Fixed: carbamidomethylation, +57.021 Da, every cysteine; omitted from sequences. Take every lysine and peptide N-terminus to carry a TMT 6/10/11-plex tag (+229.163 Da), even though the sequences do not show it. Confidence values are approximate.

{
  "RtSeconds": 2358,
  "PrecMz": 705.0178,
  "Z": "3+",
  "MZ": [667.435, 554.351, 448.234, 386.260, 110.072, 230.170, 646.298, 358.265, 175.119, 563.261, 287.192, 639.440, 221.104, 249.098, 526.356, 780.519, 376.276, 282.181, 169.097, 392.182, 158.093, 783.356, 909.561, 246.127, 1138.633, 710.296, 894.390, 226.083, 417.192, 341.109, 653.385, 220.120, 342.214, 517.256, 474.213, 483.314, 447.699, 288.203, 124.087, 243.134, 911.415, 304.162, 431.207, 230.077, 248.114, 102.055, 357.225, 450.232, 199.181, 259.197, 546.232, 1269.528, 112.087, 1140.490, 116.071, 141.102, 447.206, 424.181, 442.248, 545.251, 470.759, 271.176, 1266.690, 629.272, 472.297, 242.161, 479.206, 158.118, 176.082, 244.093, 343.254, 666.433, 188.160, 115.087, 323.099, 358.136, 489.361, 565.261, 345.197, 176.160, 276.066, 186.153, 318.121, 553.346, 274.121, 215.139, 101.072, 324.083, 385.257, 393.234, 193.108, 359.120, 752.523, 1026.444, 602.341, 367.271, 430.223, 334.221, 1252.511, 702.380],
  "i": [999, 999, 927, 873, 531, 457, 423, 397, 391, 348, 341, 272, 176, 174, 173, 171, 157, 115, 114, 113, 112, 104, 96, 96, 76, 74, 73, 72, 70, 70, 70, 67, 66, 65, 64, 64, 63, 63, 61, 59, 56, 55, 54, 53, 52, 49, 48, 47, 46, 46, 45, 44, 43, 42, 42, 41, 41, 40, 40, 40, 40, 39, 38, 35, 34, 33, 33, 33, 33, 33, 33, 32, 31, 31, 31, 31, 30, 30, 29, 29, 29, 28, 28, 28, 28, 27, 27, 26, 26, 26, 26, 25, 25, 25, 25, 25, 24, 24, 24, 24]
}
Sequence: GVPALIENDQHM[Oxidation]N[Deamidated]CIR
Reliability: 0.99
Also possible: none found
Mods: oxidation on M12 and deamidation on N13; Formula: C85[13C]4H146N25[15N]O29S2; Calculated monoisotopic mass: 2112.0295 Da; Mass error: +1.0 ppm; Intensity explained: 81%; Backbone bonds with an ion: 14 of 15; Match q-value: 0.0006; Protein's organism: Mus musculus; Residues the ladder does not order: N8-D9
Assigned peaks:
* 101.072 = Q immonium
* 102.055 = E immonium
* 110.072 = H immonium
* 112.087 = R-NH3 immonium
* 141.102 = PA-CO internal
* 158.093 = y1-NH3
* 169.097 = PA internal
* 175.119 = y1
* 215.139 = IE-CO internal
* 226.083 = EN-H2O internal
* 230.077 = ND internal
* 230.170 = tag ion
* 243.134 = IE internal
* 244.093 = EN internal
* 246.127 = CI-CO internal
* 259.197 = a1
* 271.176 = y2-NH3
* 274.121 = CI internal
* 276.066 = N[Deamidated]C internal
* 282.181 = PAL internal
* 287.192 = b1
* 288.203 = y2
* 341.109 = END-H2O internal
* 358.136 = NDQ internal
* 358.265 = a2
* 359.120 = END internal
* 386.260 = b2
* 392.182 = y6-CH4SO 2+
* 424.181 = y6 2+
* 430.223 = y3-H2O
* 431.207 = y3-NH3
* 448.234 = y3
* 483.314 = b3
* 526.356 = a4
* 545.251 = y4-H2O
* 546.232 = y4-NH3
* 554.351 = b4
* 563.261 = y4
* 639.440 = a5
* 646.298 = y5-CH4SO
* 667.435 = b5
* 702.380 = b11 2+
* 710.296 = y5
* 752.523 = a6
* 780.519 = b6
* 783.356 = y6-CH4SO
* 909.561 = b7
* 911.415 = y7-CH4SO
* 1026.444 = y8-CH4SO
* 1138.633 = b9
* 1140.490 = y9-CH4SO
* 1266.690 = b10
* 1269.528 = y10-CH4SO

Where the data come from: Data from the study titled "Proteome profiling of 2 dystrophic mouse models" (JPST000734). Organism: Mus musculus. Sample details: strain: C57BL/6 background; material: tibialis anterior muscle; health: mixed: healthy and Duchenne muscular dystrophy models; time: 16 weeks of age; multiplexed genotypes: wild type, mdx, mdx52 (3 mice each); fraction: IEF fraction 43. Digestion of the proteins employed trypsin. Mass spectrometer: Q Exactive. Fragmentation method: HCD.